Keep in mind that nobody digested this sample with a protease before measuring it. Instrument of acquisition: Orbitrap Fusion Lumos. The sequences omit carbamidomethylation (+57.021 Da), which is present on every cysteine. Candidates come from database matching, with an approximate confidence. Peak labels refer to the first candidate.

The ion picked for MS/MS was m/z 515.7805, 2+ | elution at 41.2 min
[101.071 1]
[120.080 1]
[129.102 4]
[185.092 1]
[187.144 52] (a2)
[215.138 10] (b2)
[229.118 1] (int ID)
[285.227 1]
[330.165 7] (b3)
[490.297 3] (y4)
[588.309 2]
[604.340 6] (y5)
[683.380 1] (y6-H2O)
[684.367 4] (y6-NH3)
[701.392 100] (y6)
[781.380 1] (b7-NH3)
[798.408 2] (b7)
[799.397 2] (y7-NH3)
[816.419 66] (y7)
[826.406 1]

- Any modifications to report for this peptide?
  No modification to report.

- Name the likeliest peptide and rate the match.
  {"TIDPNTRTL": 0.99}